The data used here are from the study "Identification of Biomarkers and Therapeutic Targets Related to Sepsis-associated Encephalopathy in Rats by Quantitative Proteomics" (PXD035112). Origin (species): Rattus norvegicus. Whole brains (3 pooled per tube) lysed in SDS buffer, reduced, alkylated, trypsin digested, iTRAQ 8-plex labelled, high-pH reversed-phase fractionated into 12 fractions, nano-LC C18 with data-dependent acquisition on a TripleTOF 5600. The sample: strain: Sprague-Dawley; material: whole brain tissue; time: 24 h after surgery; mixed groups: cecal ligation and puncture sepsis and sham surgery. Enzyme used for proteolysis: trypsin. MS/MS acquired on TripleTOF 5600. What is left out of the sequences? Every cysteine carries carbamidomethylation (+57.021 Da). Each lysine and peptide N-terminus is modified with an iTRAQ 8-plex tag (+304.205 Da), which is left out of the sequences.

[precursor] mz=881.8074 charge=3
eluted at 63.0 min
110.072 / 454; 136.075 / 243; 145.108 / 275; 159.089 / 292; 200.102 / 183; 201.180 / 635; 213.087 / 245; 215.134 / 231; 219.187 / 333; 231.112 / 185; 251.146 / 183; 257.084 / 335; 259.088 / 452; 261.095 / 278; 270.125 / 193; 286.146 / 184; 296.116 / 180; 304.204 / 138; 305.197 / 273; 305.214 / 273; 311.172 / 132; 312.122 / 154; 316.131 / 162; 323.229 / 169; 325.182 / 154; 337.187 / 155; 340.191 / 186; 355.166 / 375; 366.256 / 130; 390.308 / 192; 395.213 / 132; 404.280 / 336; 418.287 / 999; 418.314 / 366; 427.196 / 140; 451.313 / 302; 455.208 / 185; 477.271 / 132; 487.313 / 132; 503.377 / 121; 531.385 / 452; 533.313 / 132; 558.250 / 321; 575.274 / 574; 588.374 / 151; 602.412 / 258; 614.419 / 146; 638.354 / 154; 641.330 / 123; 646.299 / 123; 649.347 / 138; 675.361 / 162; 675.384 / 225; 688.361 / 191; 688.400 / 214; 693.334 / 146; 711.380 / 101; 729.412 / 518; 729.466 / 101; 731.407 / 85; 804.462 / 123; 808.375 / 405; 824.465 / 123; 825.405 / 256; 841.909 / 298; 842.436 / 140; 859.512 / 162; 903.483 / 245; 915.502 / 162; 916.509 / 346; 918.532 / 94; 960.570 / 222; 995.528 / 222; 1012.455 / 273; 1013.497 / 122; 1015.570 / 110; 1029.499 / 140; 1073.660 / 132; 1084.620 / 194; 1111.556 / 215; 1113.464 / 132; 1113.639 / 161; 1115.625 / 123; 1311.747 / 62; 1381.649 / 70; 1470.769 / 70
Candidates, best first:
1. LIAQETIMESLDGLHLPESSR [90%]
PTMs: only the fixed ones; Molecular formula: C107[13C]7H191N30[15N]O38S; Monoisotopic mass: 2642.3892 Da; Backbone bonds with an ion: 8 of 20; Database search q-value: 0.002; Stretches of unproven order: L1-I2, Q4-E5, M8-D12, G13-H15, P17-R21
What each peak is:
| m/z | ion |
|---|---|
| 110.07 | imm(H) |
| 305.21 | intact tag |
| 390.31 | a1 |
| 503.38 | a2 |
| 531.39 | b2 |
| 558.25 | y5-NH3 |
| 575.27 | y5 |
| 602.41 | b3 |
| 688.36 | y6 |
| 842.44 | y15^2 |
| 859.51 | b5 |
| 960.57 | b6 |
| 995.53 | y9 |
| 1073.66 | b7 |